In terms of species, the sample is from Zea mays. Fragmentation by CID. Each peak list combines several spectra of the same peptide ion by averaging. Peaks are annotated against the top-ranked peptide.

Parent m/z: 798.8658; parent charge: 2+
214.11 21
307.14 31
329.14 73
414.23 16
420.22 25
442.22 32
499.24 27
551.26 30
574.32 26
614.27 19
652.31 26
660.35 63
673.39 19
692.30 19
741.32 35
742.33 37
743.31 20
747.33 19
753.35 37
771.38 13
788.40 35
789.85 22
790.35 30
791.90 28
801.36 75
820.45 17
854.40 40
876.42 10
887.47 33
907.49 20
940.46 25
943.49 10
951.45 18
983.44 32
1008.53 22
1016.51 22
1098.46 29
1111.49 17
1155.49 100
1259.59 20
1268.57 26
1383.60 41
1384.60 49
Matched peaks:
mz,ion
214.11,b2
307.14,y2
329.14,b3
414.23,a4
420.22,y3
442.22,b4
499.24,b5
551.26,y4
614.27,b6
652.31,y5
692.30,y12(2+)
743.31,b7
753.35,y6
789.85,p-H2O(2+)
790.35,p-NH3(2+)
854.40,y7
983.44,y8
1098.46,y9
1155.49,y10
1268.57,y11
1383.60,y12
1384.60,y12 M+1
Leading candidate: NVDLGDETTTMIC[Carbamidomethyl]K
Posterior probability: 0.99
Close rivals: n/a
PTMs: carbamidomethylation on C13; Theoretical neutral mass: 1595.7171 Da; Share of listed intensity explained: 57%; Residues whose order the peaks leave open: N1-V2, C13-K14